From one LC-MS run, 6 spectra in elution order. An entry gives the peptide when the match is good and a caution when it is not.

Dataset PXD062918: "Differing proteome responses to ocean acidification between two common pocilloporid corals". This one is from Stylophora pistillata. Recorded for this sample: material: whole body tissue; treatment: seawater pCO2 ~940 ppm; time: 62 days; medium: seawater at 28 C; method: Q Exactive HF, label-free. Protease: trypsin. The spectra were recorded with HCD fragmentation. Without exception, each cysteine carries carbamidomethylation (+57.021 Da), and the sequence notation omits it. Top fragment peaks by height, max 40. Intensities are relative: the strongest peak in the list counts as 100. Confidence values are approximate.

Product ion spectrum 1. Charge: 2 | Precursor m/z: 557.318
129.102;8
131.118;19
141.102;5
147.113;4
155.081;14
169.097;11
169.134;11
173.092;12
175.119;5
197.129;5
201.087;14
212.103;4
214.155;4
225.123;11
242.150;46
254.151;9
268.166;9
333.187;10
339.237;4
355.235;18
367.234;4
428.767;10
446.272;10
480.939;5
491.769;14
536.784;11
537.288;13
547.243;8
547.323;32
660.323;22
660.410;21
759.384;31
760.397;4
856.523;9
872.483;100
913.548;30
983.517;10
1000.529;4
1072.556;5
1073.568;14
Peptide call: IQLVLNEER
P(correct): 90%
Explained intensity: 42%
Bond coverage: 6 of 8
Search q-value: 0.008
Organism: Stylophora pistillata
Observed mass: 1112.621 Da
Stretches of unproven order: N6-E8
Fragment annotation:
y1 175.119
a2 214.155
b2-NH3 225.123
b2 242.150
b3 355.235
y8-H2O++ 491.769
y4 547.243
y5 660.323
y7 872.483
y8-NH3 983.517
y8 1000.529

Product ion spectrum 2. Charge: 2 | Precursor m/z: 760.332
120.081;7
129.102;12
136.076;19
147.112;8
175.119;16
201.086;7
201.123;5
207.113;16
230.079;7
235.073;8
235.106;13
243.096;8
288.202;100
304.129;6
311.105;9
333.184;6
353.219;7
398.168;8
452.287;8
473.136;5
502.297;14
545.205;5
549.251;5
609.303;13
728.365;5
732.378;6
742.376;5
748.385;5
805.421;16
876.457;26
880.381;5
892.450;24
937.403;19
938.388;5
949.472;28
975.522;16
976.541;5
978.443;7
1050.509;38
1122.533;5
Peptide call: not identified
Observed mass: 1518.649 Da
A peptide near this m/z would explain some peaks: YAYM(ox)VAGGPQTFAK/2 at m/z 760.37, with y1 147.112, b2 235.106, b3 398.168, b4 545.205, y8 805.421, y9 876.457, y10 975.522

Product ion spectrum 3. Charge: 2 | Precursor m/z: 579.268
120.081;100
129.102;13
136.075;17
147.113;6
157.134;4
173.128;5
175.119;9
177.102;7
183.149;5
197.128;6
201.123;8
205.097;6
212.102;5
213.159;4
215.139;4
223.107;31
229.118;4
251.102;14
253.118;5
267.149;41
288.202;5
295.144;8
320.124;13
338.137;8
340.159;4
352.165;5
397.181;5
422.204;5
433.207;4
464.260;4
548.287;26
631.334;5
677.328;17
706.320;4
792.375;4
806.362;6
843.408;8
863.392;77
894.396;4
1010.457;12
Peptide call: no confident match
Observed mass: 1156.521 Da

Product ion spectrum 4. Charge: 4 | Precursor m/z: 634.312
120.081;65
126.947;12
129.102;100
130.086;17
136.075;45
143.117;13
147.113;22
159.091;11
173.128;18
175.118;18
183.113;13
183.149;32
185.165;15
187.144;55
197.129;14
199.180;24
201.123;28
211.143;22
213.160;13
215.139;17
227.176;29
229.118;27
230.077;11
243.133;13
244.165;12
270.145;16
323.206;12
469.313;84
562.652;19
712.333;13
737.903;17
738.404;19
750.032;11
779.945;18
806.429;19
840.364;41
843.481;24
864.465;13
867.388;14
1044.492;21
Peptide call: unidentified
Observed mass: 2533.219 Da

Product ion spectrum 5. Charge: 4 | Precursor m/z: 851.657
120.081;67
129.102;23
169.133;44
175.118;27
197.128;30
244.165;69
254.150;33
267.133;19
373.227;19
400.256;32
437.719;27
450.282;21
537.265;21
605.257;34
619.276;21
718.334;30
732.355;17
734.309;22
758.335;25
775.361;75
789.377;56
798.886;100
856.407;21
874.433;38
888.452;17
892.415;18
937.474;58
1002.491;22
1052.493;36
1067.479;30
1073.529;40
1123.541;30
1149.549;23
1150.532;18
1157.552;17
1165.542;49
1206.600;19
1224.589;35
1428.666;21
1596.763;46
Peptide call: unidentified
Observed mass: 3402.599 Da

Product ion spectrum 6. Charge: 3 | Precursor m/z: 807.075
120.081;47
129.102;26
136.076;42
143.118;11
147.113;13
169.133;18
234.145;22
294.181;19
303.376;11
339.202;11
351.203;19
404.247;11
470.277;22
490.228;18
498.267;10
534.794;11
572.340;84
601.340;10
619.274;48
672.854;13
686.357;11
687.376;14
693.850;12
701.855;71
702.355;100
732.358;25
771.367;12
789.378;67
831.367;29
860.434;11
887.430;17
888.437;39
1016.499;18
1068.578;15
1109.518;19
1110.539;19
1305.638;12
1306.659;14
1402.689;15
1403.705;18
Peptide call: no confident match
Observed mass: 2418.203 Da